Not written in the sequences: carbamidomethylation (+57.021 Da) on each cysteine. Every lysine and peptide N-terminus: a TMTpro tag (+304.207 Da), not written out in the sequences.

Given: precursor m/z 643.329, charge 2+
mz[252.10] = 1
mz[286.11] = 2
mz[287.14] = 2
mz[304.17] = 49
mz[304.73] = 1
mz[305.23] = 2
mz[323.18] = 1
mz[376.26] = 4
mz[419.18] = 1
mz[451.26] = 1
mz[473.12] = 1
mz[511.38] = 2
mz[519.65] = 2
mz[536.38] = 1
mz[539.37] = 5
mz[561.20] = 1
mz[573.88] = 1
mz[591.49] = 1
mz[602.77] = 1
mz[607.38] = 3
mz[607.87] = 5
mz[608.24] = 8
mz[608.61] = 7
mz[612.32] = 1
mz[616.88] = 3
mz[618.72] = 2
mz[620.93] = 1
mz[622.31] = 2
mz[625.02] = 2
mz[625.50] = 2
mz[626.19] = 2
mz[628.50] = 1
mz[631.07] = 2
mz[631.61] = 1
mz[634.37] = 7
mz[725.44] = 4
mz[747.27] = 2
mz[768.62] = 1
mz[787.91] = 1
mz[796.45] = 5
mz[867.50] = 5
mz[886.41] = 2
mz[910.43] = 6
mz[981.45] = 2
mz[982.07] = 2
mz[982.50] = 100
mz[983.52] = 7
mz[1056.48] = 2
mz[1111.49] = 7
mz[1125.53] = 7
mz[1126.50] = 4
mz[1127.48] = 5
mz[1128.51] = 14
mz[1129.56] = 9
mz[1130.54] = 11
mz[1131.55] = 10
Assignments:
* 304.17 = y2 +ER
* 747.27 = y6
* 910.43 = y7 +Y
* 376.26 = b1 +A
* 539.37 = b2 +Y
* 725.44 = b3 +W
* 796.45 = b4 +A
* 867.50 = b5 +A
* 982.50 = b6 +D
* 1111.49 = b7 +E
* 511.38 = a2
* 634.37 = prec-H2O++
* 983.52 = b6 isotope
Top hit: AYWAADER (very high, 99%)
Modified residues: only the fixed ones | Monoisotopic mass: 1284.6423 Da | Matched intensity: 60% | Protein: Transcriptional regulator, GntR family (KY5_7941, A0A291QMM7) | Residues the ladder does not order: none

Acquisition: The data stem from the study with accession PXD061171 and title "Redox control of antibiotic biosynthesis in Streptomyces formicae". The sample analysed here came from Streptomyces formicae. Proteolysis: trypsin. The mass spectrometer used was Orbitrap Eclipse, with CID as the fragmentation method. Low-resolution MS/MS; allow 0.5 m/z on fragment masses.